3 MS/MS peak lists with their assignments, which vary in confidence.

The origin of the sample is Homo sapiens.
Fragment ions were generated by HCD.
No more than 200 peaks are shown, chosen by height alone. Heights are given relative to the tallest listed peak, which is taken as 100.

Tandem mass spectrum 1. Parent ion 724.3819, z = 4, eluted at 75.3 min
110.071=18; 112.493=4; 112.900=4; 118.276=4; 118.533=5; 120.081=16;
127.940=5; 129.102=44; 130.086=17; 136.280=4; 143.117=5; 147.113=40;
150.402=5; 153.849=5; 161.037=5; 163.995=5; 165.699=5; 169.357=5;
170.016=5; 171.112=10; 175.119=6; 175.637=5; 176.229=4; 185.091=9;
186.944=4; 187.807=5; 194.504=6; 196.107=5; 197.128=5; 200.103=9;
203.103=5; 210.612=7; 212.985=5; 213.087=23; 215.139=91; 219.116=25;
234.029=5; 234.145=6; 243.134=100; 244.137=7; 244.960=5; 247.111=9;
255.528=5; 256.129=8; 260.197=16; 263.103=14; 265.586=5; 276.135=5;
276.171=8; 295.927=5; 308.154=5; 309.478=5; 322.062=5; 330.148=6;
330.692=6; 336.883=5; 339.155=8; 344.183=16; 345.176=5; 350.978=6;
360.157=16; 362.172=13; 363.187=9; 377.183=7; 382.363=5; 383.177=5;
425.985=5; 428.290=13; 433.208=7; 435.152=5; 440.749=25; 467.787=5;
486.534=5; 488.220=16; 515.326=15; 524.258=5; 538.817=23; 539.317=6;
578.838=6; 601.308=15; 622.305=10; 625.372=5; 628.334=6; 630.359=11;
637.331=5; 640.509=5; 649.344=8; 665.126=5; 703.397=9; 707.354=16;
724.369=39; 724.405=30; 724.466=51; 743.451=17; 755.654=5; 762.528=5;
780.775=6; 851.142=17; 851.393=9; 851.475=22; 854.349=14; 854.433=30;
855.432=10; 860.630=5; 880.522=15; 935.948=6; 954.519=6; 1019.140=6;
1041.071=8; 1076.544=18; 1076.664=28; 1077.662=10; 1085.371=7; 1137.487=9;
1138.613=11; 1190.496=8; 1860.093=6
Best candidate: LETPDFQLFKN(deam)GVAQEPVHLDSPAIK (low, 55%) or LETPDFQLFKNGVAQEPVHLDSPAIK with an M+1 precursor (very low, 20%) or LETPDFQLFKNGVAQ(deam)EPVHLDSPAIK (very low, 5%) or LETPDFQ(deam)LFKNGVAQEPVHLDSPAIK (very low, 5%)
From protein: Alpha-1B-glycoprotein (A1BG, P04217) | Protein positions: 53-78 | Measured neutral mass: 2893.498 Da
Assignments for the first candidate:
y1 147.113
y2 260.197
y4 428.290
y5 515.326
y6 630.359
y8++ 440.749
y10++ 538.817
b2 243.134
b3 344.183
b19++ 1076.544
y1-H2O 129.102
y1-NH3 130.086
b10-H2O++ 601.308
a2 215.139
int(SPA) 256.129
int(PDF) 360.157
immonium H 110.071
immonium F 120.081
b2 isotope 244.137
y10++ isotope 539.317

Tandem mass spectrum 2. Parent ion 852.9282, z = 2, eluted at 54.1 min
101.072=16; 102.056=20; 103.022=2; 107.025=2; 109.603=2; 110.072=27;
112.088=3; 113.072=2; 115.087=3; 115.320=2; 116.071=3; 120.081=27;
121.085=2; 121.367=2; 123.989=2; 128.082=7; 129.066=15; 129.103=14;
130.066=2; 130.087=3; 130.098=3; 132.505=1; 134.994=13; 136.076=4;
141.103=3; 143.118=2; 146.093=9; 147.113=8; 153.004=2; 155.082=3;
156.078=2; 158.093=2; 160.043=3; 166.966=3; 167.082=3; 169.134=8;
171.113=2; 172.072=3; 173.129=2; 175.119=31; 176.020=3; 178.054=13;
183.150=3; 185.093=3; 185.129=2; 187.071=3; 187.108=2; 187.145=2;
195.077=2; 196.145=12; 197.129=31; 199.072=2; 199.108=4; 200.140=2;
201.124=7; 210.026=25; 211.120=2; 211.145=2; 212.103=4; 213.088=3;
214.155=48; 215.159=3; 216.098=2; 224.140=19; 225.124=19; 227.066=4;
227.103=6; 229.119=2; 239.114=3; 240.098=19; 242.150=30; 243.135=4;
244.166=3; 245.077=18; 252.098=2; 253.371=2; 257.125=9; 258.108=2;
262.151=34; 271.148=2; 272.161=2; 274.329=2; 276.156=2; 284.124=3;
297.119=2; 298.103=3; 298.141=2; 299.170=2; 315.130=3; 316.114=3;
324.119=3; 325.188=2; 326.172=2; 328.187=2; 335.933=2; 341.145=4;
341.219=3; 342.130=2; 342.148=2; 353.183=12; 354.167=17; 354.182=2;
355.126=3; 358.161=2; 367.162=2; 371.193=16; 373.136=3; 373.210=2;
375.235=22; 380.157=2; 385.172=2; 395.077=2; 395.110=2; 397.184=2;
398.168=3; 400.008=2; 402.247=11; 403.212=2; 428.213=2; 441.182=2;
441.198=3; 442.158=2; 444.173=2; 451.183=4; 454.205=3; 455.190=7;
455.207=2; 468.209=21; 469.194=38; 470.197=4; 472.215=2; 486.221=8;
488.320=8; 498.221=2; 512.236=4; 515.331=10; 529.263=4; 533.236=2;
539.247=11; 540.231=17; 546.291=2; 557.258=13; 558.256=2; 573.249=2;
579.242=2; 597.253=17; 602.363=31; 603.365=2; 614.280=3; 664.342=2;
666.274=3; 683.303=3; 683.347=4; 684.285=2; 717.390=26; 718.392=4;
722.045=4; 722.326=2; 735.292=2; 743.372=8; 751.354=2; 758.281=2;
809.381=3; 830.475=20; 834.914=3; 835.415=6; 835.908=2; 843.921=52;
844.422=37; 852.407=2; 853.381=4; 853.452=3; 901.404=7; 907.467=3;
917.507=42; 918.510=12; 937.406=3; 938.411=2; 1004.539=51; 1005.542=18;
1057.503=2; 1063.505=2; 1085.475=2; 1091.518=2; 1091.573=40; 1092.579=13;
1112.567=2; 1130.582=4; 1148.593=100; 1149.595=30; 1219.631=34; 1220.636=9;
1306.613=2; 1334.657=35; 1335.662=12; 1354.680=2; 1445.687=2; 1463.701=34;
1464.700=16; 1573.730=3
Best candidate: QLEDAGSSSLDNLLSR (high, 99%)
Modified residues: none | Precursor error: +5.4 ppm | Bonds covered: 14 of 15 | From protein: E3 ubiquitin-protein ligase TRIM33 (TRIM33, Q9UPN9) | Protein positions: 687-702 | Measured neutral mass: 1703.842 Da
Assignments:
y1 175.119
y2 262.151
y3 375.235
y4 488.320
y5 602.363
y6 717.390
y7 830.475
y8 917.507
y9 1004.539
y10 1091.573
y10++ 546.291
y11 1148.593
y12 1219.631
y13 1334.657
y14 1463.701
b2 242.150
b3 371.193
b4 486.221
b5 557.258
b6 614.280
y1-NH3 158.093
y11-H2O 1130.582
y14-H2O 1445.687
b2-H2O 224.140
b2-NH3 225.124
b3-H2O 353.183
b3-NH3 354.167
b4-H2O 468.209
b4-NH3 469.194
b5-H2O 539.247
b5-NH3 540.231
b6-NH3 597.253
b7-H2O 683.303
b7-NH3 684.285
b11-H2O 1085.475
a1 101.072
a2 214.155
a5 529.263
p-H2O++ 843.921
int(AG) 129.066
int(SL-CO) 173.129
int(DA) 187.071
int(SL) 201.124
int(AGS) 216.098
int(ED-H2O) 227.066
int(LD) 229.119
int(LE) 243.135
int(ED) 245.077
int(EDA-H2O) 298.103
int(EDA) 316.114
int(NLL) 341.219
int(LED) 358.161
int(EDAG) 373.136
immonium E 102.056
immonium R-NH3 112.088
a2 isotope 215.159
b4-NH3 isotope 470.197
b5 isotope 558.256
y5 isotope 603.365
y6 isotope 718.392
p-H2O++ isotope 844.422
y8 isotope 918.510
y9 isotope 1005.542
y10 isotope 1092.579
y11 isotope 1149.595
y12 isotope 1220.636
y13 isotope 1335.662
y14 isotope 1464.700

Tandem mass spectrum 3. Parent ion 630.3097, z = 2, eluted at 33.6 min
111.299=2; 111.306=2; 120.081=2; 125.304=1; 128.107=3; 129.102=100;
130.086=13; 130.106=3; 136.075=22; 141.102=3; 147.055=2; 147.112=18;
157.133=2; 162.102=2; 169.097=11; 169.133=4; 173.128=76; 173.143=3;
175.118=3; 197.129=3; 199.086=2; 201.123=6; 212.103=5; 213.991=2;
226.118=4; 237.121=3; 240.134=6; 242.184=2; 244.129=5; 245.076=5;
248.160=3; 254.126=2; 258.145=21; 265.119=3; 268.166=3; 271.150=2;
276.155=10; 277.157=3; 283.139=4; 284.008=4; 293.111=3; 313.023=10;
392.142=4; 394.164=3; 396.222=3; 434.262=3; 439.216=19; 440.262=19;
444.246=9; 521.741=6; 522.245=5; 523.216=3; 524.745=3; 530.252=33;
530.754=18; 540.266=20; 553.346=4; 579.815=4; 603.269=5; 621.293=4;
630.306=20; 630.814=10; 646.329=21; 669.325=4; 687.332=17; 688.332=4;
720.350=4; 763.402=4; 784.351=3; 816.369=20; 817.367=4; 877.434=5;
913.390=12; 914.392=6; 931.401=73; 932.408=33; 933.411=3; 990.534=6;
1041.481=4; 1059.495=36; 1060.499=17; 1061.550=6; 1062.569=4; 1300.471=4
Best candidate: SLKDEFTYEK (high, 99%)
Modified residues: none | Precursor error: -2.6 ppm | Bonds covered: 8 of 9 | From protein: E3 ubiquitin-protein ligase RNF13 (RNF13, O43567) | Protein positions: 157-166 | Measured neutral mass: 1258.605 Da
Assignments:
y1 147.112
y2 276.155
y3 439.216
y4 540.266
y5 687.332
y6 816.369
y7 931.401
y8 1059.495
y8++ 530.252
b2 201.123
b4 444.246
b6 720.350
y1-H2O 129.102
y1-NH3 130.086
y2-H2O 258.145
y5-H2O 669.325
y7-H2O 913.390
y8-H2O 1041.481
y8-NH3++ 521.741
a2 173.128
p++ 630.306
int(TY-CO) 237.121
int(LK) 242.184
int(KD) 244.129
int(DE) 245.076
int(TY) 265.119
int(YE) 293.111
int(DEF) 392.142
immonium F 120.081
immonium Y 136.075
y1-H2O isotope 130.106
y2 isotope 277.157
y8-NH3++ isotope 522.245
y8++ isotope 530.754
y5 isotope 688.332
y6 isotope 817.367
y7-H2O isotope 914.392
y7 isotope 932.408
y7 2nd isotope 933.411
y8 isotope 1060.499